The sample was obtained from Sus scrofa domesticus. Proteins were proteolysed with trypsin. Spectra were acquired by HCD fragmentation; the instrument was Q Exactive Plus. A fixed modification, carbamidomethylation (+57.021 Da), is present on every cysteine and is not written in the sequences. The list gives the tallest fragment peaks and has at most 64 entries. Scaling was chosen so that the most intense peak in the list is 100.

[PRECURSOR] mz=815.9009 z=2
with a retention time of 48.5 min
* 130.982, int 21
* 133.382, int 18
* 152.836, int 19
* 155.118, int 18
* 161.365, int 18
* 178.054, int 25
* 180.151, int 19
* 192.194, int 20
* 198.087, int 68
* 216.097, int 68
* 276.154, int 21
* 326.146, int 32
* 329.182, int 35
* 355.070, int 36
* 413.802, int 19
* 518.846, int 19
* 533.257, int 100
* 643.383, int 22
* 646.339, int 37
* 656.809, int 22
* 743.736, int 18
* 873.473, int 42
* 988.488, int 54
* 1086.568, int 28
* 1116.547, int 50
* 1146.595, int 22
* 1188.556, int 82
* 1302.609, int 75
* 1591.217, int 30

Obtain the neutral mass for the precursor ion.
1629.787 Da, from (m/z − 1.00728) × 2.

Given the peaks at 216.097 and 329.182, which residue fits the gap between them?
The separation is 113.085, consistent with leucine or isoleucine (L/I) at residue mass 113.084.

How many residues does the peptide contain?
Length: 17 residues.

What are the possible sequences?
GSALGEQDGGLIGAEEK, probability 99%

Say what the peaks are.
198.09	b3-H2O
216.10	b3
276.15	y2
329.18	b4
533.26	y5
646.34	y6
873.47	y9
988.49	y10
1116.55	y11
1302.61	y13

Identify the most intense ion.
m/z 533.257 is identified as y5, representing the last 5 residues (GAEEK), charge 1+.

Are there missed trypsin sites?
None were missed.

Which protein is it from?
Amyloid beta precursor like protein 2 (A0A8D0UNL3), residues 632 to 648; it is shared, with other genes numbering 25.